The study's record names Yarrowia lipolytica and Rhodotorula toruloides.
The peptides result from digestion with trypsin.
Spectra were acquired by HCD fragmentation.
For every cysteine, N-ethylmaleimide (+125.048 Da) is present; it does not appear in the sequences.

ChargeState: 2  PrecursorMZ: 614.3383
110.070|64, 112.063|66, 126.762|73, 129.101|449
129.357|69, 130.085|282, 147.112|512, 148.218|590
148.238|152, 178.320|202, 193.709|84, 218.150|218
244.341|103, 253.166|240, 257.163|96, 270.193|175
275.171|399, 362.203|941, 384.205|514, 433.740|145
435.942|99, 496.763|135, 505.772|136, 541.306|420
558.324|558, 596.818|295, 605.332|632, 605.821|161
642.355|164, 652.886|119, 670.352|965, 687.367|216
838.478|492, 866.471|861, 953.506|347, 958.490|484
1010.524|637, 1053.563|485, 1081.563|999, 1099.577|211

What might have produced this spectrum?
1) LRAAEEPVSGAK | very strong, 99%

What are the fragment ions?
b11 = 1081.563, b6 = 670.352, y4 = 362.203, b8 = 866.471, b10 = 1010.524, prec-18(2+) = 605.332, y6 = 558.324, b7(2+) = 384.205, y1 = 147.112, a8 = 838.478, a11 = 1053.563, y10 = 958.490, y1-18 = 129.101, b5 = 541.306, y3 = 275.171, b9 = 953.506, y1-17 = 130.085, b2-17 = 253.166, y2 = 218.150, y7 = 687.367, b2 = 270.193, a6 = 642.355, prec-17(2+) = 605.821, b8(2+) = 433.740, b10-18(2+) = 496.763

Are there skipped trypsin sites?
1 skipped, after R2.

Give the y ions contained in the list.
y1, y2, y3, y4, y6, y7 and y10.

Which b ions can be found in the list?
b2, b5, b6, b7, b8, b9, b10 and b11.